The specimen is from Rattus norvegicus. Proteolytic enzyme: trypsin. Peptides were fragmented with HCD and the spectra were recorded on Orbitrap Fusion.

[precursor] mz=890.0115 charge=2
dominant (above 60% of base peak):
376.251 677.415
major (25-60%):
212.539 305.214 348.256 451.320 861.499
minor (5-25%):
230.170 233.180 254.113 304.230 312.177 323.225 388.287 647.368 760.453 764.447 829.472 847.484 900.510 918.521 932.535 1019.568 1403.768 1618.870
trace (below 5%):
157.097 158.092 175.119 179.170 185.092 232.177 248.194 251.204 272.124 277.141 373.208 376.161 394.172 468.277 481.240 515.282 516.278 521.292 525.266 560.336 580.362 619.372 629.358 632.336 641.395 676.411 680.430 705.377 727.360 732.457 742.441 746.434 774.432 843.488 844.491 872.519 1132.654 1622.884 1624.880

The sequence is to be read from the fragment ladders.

The precursor at m/z 890.0115, charge 2+, has a neutral mass of 1778.008 Da.

y ions: C-terminus first, starting mass water plus a proton (19.018):
y1 451.320: +432.302 = K(+304.21)
y2 580.362: +129.042 = E
y3 677.415: +97.053 = P
y4 764.447: +87.032 = S
y5 861.499: +97.052 = P
y6 932.535: +71.036 = A
y7 1019.568: +87.033 = S
y8 1132.654: +113.086 = L/I
y? 1403.768: +271.114 = a gap (could be D + R, in either order)
Step from the last y ion to MH+: 375.25 = A with the terminal +304.21

b ions, from the N-terminus, starting at a proton (1.007):
b1 376.251: +375.244 = A with the terminal +304.21
b3 560.336: +184.085 = a gap (could be P + S, in either order)
b4 647.368: +87.032 = S
b5 760.453: +113.085 = L/I
b6 847.484: +87.031 = S
b7 918.521: +71.037 = A

Sequence with mass gaps: [+304.2071]-A<184.085>SLSAPSPEK[+304.2071]. I and L are not distinguished.

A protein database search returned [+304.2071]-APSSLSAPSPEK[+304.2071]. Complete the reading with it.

PS weighs 184.085, for the gap of 184.085.
Total: 1778.007 Da calculated, 1778.008 Da from the precursor.

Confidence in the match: confident
Fragment matches: b1 = 376.251, y3 = 677.415, y5 = 861.499, a1 = 348.256, y1 = 451.320, tag ion = 305.214, b6 = 847.484, b4 = 647.368, y4 = 764.447, b5 = 760.453, b7 = 918.521, y6 = 932.535, b7-H2O = 900.510, b6-H2O = 829.472, y7 = 1019.568, y11 = 1403.768, int(PSS-H2O) = 254.113, b3 = 560.336, a5 = 732.457, b4-H2O = 629.358, b5-H2O = 742.441, int(PS-CO) = 157.097, y2 = 580.362, a4 = 619.372, int(PS) = 185.092, int(PSS) = 272.124, y4-H2O = 746.434, y5-H2O M+1 = 844.491, y5-H2O = 843.488, y8 = 1132.654